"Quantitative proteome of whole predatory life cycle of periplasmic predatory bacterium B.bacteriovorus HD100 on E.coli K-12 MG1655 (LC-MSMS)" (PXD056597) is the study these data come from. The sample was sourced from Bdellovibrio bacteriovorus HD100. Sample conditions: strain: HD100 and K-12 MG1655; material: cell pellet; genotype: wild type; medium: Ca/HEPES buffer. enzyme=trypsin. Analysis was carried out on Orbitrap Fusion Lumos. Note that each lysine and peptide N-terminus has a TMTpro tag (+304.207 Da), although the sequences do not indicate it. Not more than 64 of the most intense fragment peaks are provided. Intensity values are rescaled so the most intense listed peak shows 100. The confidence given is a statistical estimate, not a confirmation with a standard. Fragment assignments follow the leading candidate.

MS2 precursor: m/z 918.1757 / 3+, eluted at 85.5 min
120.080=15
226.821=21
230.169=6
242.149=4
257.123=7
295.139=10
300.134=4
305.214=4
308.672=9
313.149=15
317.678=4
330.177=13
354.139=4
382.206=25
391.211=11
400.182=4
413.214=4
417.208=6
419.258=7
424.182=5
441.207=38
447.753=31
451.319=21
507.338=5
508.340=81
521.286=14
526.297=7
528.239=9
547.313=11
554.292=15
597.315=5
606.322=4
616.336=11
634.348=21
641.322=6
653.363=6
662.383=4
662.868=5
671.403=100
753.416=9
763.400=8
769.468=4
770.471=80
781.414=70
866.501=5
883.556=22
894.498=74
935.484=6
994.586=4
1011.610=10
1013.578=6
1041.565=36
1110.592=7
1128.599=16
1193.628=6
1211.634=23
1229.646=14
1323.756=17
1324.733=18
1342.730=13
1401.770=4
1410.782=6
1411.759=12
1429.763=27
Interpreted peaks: {"451.319": "y1", "508.340": "y2", "671.403": "y3", "770.471": "y4", "883.556": "y5", "1011.610": "y6", "1323.756": "y9", "662.383": "y9++", "1410.782": "y10", "419.258": "b1", "547.313": "b2", "634.348": "b3", "781.414": "b4", "894.498": "b5", "1041.565": "b6", "1128.599": "b7", "1229.646": "b8", "1342.730": "b9", "1429.763": "b10", "994.586": "y6-NH3", "616.336": "b3-H2O", "763.400": "b4-H2O", "1110.592": "b7-H2O", "1211.634": "b8-H2O", "1411.759": "b10-H2O", "753.416": "a4", "866.501": "a5", "1013.578": "a6", "1401.770": "a10", "242.149": "QI internal", "257.123": "QQ internal", "295.139": "PSQ-H2O internal", "313.149": "PSQ internal", "400.182": "SPSQ internal", "441.207": "PSQQ internal", "554.292": "PSQQI internal", "653.363": "PSQQIV internal", "120.080": "immonium F", "305.214": "whole tag"}
Best candidate: NQSFLFSTLSPSQQIVYGK
Conf.: almost certain
PTMs: only the fixed ones; Elemental formula: C114[13C]14H200N26[15N]4O36; Theoretical neutral mass: 2751.5093 Da; Precursor error: -1.4 ppm; Explained intensity: 78%; Protein match: Putative phosphoglycerol transferase (Bd1676, Q6MMF7); Location: 457-475; Organism: Bdellovibrio bacteriovorus; Order taken from the database: P11-Q13